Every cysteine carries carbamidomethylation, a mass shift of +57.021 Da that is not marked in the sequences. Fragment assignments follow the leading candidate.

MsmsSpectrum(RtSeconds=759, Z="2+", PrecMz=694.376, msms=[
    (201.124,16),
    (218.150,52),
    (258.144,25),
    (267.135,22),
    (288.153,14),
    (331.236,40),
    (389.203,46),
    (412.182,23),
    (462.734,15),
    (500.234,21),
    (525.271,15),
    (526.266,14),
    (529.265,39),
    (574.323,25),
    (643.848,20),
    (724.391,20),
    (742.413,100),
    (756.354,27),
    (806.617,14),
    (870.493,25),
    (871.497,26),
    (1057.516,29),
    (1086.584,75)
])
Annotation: 201.124 [y2-NH3], 218.150 [y2], 258.144 [int. EK], 331.236 [y3], 389.203 [b3], 412.182 [int. PAGAD], 500.234 [b4-H2O], 525.271 [int. PAGADL], 529.265 [b10^2], 574.323 [y6], 643.848 [y12^2], 724.391 [y8-H2O], 742.413 [y8], 870.493 [y9], 871.497 [y9 M+1], 1057.516 [b10], 1086.584 [y11]
First choice: TK[Lactyl]SEKPAGADLAK 75%

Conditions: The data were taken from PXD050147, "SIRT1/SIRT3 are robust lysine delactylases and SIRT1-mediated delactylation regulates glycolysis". The sample was sourced from Homo sapiens. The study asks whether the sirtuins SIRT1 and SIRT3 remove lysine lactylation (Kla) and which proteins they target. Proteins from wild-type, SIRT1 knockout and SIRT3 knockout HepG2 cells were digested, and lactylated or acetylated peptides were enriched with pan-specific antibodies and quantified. HepG2 cell lysates were digested in solution with trypsin. Peptides were enriched with pan anti-Kla or pan anti-Kac antibody beads in NETN buffer, eluted with 0.1% TFA, and analysed label-free on a Q Exactive HF. Experimental condition: strain: HepG2; material: cells; health: hepatoblastoma; genotype: SIRT1 knockout; extract: lysine lactylation peptide enrichment (pan anti-Kla). Digestion enzyme: trypsin. The measurements used Q Exactive HF as the mass spectrometer and HCD for fragmentation.